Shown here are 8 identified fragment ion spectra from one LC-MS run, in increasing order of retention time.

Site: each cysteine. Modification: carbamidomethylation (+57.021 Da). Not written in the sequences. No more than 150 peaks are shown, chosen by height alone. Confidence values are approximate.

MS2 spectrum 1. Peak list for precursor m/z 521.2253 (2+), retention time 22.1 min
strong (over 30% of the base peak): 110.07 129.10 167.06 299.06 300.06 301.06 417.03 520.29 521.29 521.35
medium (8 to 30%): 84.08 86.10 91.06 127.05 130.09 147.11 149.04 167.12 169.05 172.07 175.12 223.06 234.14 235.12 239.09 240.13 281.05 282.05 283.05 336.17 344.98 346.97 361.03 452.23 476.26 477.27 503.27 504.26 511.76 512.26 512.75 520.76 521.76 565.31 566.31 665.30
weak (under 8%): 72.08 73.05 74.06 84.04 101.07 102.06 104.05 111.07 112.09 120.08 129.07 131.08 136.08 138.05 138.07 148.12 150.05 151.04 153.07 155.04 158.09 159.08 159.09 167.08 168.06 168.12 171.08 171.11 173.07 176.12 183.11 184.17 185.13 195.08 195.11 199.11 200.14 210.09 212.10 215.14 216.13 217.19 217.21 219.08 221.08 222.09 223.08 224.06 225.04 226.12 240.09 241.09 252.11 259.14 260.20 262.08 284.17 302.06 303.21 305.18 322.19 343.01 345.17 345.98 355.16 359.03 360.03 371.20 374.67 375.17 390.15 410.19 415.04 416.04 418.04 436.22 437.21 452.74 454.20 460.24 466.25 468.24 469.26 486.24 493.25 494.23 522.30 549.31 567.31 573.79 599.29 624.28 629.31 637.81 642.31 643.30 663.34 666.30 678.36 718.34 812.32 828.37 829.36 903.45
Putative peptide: ASAM[Oxidation]GDGNFR
P(correct): 90%
Lower-ranked matches: -
Formula: C41H64N14O16S | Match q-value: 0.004 | Order not fixed by the main ion series: A1-S2, A3-M4, G5-D6, G7-N8
Marked peaks:
m/z 175.12: y1
m/z 665.30: y6
m/z 212.10: b3-H2O
m/z 120.08: imm F
m/z 493.25: y4
m/z 159.08: b2
m/z 104.05: imm M
m/z 112.09: imm R-NH3
m/z 176.12: y1 isotope
m/z 131.08: a2
m/z 322.19: y2
m/z 158.09: y1-NH3
m/z 666.30: y6 isotope

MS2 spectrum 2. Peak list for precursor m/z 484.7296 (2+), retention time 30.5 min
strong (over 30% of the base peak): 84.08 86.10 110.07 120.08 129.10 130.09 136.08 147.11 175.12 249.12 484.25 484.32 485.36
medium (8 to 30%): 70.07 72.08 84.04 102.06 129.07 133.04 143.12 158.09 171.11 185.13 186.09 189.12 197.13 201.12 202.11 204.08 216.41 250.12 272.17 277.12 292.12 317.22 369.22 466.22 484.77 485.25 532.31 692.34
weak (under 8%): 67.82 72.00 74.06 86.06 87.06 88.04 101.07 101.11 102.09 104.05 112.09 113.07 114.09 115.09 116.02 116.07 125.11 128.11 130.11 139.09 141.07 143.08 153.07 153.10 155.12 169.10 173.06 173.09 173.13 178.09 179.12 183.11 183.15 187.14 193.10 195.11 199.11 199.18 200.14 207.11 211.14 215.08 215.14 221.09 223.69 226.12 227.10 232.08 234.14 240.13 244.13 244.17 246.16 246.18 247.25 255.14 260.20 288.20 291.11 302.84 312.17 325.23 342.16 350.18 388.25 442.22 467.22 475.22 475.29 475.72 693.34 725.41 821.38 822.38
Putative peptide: FECGSAGLK
P(correct): 99%
Lower-ranked matches: -
Formula: C41H65N11O14S | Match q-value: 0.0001 | Order not fixed by the main ion series: none
Marked peaks:
m/z 120.08: imm F
m/z 129.10: y1-H2O
m/z 86.10: imm L/I
m/z 249.12: a2
m/z 147.11: y1
m/z 84.08: imm K-NH3
m/z 130.09: y1-NH3
m/z 692.34: y7
m/z 102.06: imm E
m/z 277.12: b2
m/z 532.31: y6
m/z 133.04: imm C(cam)
m/z 84.04: imm E-H2O
m/z 317.22: y3
m/z 693.34: y7 isotope
m/z 821.38: y8
m/z 475.72: parent-H2O²⁺
m/z 388.25: y4
m/z 260.20: y2
m/z 822.38: y8 isotope
m/z 475.29: y5
m/z 101.11: imm K
m/z 130.11: y1-H2O isotope

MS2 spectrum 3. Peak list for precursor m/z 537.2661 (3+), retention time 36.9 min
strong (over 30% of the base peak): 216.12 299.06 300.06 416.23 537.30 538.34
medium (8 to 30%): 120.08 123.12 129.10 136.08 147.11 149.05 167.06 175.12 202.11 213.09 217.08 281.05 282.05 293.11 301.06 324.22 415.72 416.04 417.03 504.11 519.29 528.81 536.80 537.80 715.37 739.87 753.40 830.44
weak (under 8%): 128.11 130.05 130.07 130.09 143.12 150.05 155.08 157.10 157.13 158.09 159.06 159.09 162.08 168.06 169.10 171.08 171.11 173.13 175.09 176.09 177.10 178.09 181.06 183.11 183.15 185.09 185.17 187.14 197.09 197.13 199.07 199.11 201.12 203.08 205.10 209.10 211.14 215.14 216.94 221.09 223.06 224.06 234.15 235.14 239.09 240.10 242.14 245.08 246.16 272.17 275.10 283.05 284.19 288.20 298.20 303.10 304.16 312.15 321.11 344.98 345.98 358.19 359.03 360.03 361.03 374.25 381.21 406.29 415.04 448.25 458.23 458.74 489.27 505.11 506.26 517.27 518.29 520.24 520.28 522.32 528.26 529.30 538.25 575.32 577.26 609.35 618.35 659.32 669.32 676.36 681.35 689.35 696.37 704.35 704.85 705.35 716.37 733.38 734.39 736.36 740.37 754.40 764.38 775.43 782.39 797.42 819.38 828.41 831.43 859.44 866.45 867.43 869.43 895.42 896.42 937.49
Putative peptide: MAFRYPEPEDKAR
P(correct): 90%
Lower-ranked matches: -
Formula: C71H108N20O21S | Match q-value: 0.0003 | Order not fixed by the main ion series: F3-R4, P6-E7, P8-E9
Marked peaks:
m/z 175.12: y1
m/z 120.08: imm F
m/z 136.08: imm Y
m/z 715.37: y6
m/z 739.87: y12²⁺
m/z 704.35: y11²⁺
m/z 358.19: y6²⁺
m/z 740.37: y12²⁺ isotope
m/z 175.09: a2
m/z 895.42: b7
m/z 704.85: y11²⁺ isotope
m/z 374.25: y3
m/z 705.35: y11²⁺ 2nd isotope
m/z 489.27: y4
m/z 716.37: y6 isotope
m/z 246.16: y2
m/z 669.32: b5
m/z 158.09: y1-NH3
m/z 896.42: b7 isotope
m/z 506.26: b4
m/z 203.08: b2

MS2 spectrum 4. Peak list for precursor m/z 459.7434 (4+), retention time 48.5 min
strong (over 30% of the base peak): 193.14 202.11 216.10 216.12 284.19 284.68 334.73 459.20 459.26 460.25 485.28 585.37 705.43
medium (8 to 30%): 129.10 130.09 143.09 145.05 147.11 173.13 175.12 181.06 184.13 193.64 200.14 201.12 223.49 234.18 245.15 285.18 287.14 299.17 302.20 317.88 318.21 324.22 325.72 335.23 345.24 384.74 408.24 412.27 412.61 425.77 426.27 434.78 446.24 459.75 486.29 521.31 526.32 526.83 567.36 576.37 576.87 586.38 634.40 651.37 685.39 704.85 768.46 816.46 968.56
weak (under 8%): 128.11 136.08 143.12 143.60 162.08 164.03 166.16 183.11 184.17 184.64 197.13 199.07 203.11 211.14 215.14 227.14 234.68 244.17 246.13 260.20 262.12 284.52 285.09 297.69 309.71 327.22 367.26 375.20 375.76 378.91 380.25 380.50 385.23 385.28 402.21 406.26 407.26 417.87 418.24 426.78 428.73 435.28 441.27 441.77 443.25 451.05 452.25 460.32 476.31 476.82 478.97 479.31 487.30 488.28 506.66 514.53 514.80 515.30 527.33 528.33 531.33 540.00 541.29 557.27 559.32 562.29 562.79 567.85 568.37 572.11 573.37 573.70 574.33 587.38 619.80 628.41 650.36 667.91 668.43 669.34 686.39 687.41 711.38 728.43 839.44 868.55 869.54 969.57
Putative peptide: SLNIAVDHFQHSAQLR
P(correct): 90%
Lower-ranked matches: -
Formula: C80H126N26O24 | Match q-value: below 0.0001 | Order not fixed by the main ion series: S1-L2, N3-I4, H8-F9, A13-L15
Marked peaks:
m/z 173.13: a2
m/z 175.12: y1
m/z 704.85: y12²⁺
m/z 201.12: b2
m/z 574.33: y5
m/z 619.80: y10²⁺
m/z 375.20: y9³⁺
m/z 711.38: y6
m/z 669.34: y11²⁺
m/z 839.44: y7
m/z 183.11: b2-H2O
m/z 562.29: y9²⁺
m/z 562.79: y9²⁺ isotope
m/z 487.30: y4

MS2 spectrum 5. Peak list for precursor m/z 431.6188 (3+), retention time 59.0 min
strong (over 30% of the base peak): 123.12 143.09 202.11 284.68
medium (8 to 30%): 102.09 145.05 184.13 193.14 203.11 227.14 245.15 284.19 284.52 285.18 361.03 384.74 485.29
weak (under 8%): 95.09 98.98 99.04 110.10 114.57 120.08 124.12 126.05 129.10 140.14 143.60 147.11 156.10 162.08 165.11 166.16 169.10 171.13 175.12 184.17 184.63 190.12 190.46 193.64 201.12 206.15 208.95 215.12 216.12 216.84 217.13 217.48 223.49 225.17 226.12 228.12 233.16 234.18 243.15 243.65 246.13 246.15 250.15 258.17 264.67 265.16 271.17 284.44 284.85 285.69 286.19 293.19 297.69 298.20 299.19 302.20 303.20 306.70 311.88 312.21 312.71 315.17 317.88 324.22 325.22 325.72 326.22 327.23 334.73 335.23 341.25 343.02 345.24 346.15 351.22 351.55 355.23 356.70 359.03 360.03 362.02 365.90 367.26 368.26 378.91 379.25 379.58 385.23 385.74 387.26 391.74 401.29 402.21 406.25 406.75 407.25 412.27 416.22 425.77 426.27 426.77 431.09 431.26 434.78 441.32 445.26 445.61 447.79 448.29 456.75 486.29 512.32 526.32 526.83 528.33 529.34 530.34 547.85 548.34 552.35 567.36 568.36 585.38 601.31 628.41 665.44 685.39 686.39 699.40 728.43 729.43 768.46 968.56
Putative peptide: KVVPQLVQILR
P(correct): 90%
Lower-ranked matches: -
Formula: C60H109N17O14 | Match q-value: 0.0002 | Order not fixed by the main ion series: K1-Q5
Marked peaks:
m/z 529.34: y4
m/z 324.22: b6-H2O²⁺
m/z 552.35: b5
m/z 628.41: y5
m/z 175.12: y1
m/z 665.44: b6
m/z 401.29: y3
m/z 271.17: y2-NH3
m/z 512.32: y4-NH3

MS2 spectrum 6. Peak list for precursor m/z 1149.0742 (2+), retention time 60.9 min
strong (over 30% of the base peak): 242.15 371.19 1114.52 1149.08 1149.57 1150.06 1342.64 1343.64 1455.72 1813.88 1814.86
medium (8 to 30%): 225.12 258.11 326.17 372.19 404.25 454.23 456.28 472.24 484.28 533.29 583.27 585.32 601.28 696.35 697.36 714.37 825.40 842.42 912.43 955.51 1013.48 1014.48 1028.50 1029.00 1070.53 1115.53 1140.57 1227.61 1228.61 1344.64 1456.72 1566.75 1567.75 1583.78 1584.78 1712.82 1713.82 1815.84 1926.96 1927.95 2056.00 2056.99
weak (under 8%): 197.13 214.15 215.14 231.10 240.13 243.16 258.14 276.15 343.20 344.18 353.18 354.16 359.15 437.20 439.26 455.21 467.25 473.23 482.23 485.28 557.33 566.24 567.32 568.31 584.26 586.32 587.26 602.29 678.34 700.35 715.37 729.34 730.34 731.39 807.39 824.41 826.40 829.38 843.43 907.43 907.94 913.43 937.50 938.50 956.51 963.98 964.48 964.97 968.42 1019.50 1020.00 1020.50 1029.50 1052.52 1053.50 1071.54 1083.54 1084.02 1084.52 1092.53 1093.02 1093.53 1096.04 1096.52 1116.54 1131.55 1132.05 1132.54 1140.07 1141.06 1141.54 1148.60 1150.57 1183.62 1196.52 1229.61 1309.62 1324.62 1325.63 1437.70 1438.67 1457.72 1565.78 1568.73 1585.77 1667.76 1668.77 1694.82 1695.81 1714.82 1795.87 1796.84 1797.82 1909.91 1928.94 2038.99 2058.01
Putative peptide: IQEITEQLDITTSEYEKEK
P(correct): 99%
Lower-ranked matches: -
Formula: C99H161N23O39 | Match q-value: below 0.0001 | Order not fixed by the main ion series: E18-K19
Marked peaks:
m/z 371.19: b3
m/z 1342.64: y11
m/z 242.15: b2
m/z 1813.88: y15
m/z 1114.52: y9
m/z 1455.72: y12
m/z 1343.64: y11 isotope
m/z 1227.61: y10
m/z 696.35: y5
m/z 1712.82: y14
m/z 1583.78: y13
m/z 1456.72: y12 isotope
m/z 1115.53: y9 isotope
m/z 484.28: b4
m/z 1013.48: y8
m/z 1713.82: y14 isotope
m/z 1584.78: y13 isotope
m/z 912.43: y7
m/z 1228.61: y10 isotope
m/z 258.11: internal QE
m/z 842.42: b7
m/z 372.19: b3 isotope
m/z 1566.75: y13-NH3
m/z 825.40: y6
m/z 1070.53: b9
m/z 404.25: y3
m/z 472.24: internal QEIT
m/z 714.37: b6
m/z 2056.99: y17 isotope
m/z 2056.00: y17
m/z 533.29: y4
m/z 1028.50: y17²⁺
m/z 585.32: b5
m/z 1140.57: parent-H2O²⁺ isotope
m/z 1926.96: y16
m/z 225.12: b2-NH3
m/z 1029.00: y17²⁺ isotope
m/z 955.51: b8
m/z 326.17: internal EIT-H2O
m/z 1567.75: y13-NH3 isotope
m/z 456.28: a4
m/z 697.36: y5 isotope
m/z 1014.48: y8 isotope
m/z 1344.64: y11 2nd isotope
m/z 964.48: y16²⁺ isotope
m/z 567.32: b5-H2O
m/z 1140.07: parent-H2O²⁺
m/z 913.43: y7 isotope
m/z 1141.06: parent-H2O²⁺ 2nd isotope
m/z 1457.72: y12 2nd isotope
m/z 907.43: y15²⁺
m/z 963.98: y16²⁺
m/z 1714.82: y14 2nd isotope
m/z 354.16: b3-NH3
m/z 359.15: internal TEQ
m/z 1585.77: y13 2nd isotope
m/z 843.43: b7 isotope
m/z 276.15: y2
m/z 907.94: y15²⁺ isotope
m/z 1084.02: y18-NH3²⁺
m/z 1071.54: b9 isotope
m/z 824.41: b7-H2O
m/z 1796.84: y15-NH3
m/z 1096.52: y9-H2O
m/z 215.14: internal IT
m/z 826.40: y6 isotope
m/z 258.14: y2-H2O
m/z 344.18: internal EIT
m/z 2058.01: y17 2nd isotope
m/z 1437.70: y12-H2O
m/z 1116.54: y9 2nd isotope
m/z 1694.82: y14-H2O
m/z 353.18: b3-H2O
m/z 1020.00: y17-NH3²⁺
m/z 1084.52: y18-NH3²⁺ isotope
m/z 1183.62: b10
m/z 343.20: a3
m/z 1795.87: y15-H2O
m/z 1092.53: y18²⁺
m/z 1029.50: y17²⁺ 2nd isotope
m/z 1565.78: y13-H2O
m/z 485.28: b4 isotope
m/z 956.51: b8 isotope
m/z 586.32: b5 isotope
m/z 1325.63: y11-H2O isotope
m/z 1093.02: y18²⁺ isotope
m/z 1324.62: y11-H2O
m/z 1093.53: y18²⁺ 2nd isotope
m/z 1229.61: y10 2nd isotope
m/z 1019.50: y17-H2O²⁺
m/z 1053.50: b9-NH3
m/z 715.37: b6 isotope
m/z 964.97: y16²⁺ 2nd isotope
m/z 678.34: y5-H2O
m/z 937.50: b8-H2O
m/z 1052.52: b9-H2O
m/z 807.39: y6-H2O
m/z 1909.91: y16-NH3
m/z 214.15: a2
m/z 467.25: b4-NH3
m/z 231.10: internal TE
m/z 197.13: internal IT-H2O
m/z 1020.50: y17-NH3²⁺ isotope
m/z 557.33: a5
m/z 938.50: b8-H2O isotope

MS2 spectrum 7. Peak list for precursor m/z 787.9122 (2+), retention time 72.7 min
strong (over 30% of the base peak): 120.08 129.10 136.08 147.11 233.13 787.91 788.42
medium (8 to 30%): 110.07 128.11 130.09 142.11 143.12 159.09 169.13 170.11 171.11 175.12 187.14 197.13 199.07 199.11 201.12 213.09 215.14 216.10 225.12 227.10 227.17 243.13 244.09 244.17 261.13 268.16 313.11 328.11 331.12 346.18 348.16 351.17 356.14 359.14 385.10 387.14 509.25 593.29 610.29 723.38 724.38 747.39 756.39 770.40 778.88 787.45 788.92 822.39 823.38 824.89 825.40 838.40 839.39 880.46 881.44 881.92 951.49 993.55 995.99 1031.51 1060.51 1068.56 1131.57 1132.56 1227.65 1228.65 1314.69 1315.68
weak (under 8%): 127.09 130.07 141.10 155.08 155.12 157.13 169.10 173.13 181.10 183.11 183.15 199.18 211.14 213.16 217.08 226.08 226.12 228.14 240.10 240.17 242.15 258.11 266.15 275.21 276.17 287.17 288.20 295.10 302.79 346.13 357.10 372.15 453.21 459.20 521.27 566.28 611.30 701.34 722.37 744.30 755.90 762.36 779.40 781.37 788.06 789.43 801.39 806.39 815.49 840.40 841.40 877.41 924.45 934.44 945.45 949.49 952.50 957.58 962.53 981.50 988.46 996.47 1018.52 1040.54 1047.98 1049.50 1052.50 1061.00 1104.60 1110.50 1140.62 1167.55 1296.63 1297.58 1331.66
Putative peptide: M[Oxidation]LSSFLTEDLFKK
P(correct): 99%
Lower-ranked matches: -
Formula: C72H115N15O22S | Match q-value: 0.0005 | Order not fixed by the main ion series: M1-L2, T7-F11
Marked peaks:
m/z 233.13: a2
m/z 129.10: y1-H2O
m/z 120.08: imm F
m/z 147.11: y1
m/z 787.91: parent²⁺
m/z 261.13: b2
m/z 197.13: b2-CH4SO
m/z 1314.69: y11
m/z 130.09: y1-NH3
m/z 880.46: y7
m/z 993.55: y8
m/z 1227.65: y10
m/z 348.16: b3
m/z 1228.65: y10 isotope
m/z 755.90: parent-CH4SO²⁺
m/z 275.21: y2
m/z 779.40: parent-NH3²⁺
m/z 1140.62: y9

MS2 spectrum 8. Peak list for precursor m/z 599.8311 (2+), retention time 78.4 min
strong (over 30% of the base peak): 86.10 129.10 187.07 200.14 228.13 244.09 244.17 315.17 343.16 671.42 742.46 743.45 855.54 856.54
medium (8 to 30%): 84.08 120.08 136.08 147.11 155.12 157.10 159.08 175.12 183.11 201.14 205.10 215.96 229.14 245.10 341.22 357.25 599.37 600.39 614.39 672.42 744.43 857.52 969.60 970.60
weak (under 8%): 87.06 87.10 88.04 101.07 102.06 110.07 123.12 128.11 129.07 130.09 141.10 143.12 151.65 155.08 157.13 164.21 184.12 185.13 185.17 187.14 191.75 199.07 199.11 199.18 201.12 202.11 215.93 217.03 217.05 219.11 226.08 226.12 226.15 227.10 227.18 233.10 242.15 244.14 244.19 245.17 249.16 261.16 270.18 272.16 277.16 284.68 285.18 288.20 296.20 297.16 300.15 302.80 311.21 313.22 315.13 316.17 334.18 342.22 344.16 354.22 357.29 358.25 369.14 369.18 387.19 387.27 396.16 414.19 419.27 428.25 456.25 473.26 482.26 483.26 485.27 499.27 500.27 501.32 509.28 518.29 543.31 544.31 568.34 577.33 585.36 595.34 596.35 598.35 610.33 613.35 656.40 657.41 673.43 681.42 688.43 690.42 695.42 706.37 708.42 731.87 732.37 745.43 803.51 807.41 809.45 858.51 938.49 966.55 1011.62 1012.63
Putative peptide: TMYLLGYIPK
P(correct): 90%
Lower-ranked matches: -
Formula: C58H91N11O14S | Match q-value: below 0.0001 | Order not fixed by the main ion series: T1-M2, G6-Y7
Marked peaks:
m/z 86.10: imm L/I
m/z 244.17: y2
m/z 129.10: y1-H2O
m/z 136.08: imm Y
m/z 205.10: a2
m/z 84.08: imm K-NH3
m/z 357.25: y3
m/z 147.11: y1
m/z 245.17: y2 isotope
m/z 233.10: b2
m/z 690.42: y6
m/z 87.10: imm L/I isotope
m/z 226.15: y2-H2O
m/z 577.33: y5
m/z 396.16: b3
m/z 130.09: y1-NH3
m/z 358.25: y3 isotope
Apparently also in the isolation window: DAGVIAGLNVLR, 2+, precursor 599.35. Ions: y1 175.12, b2 187.07, b3 244.09, y2 288.20, b4 343.16, y3 387.27, b5 456.25, y6 671.42, y7 742.46, y8 855.54

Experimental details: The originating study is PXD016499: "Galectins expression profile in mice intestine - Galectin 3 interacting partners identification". Sample: Mus musculus. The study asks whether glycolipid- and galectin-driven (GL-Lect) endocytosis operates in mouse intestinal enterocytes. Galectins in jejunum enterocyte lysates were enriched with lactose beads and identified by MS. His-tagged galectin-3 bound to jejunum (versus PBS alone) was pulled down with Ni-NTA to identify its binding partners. Cleaved with trypsin. MS2 fragmentation method: HCD.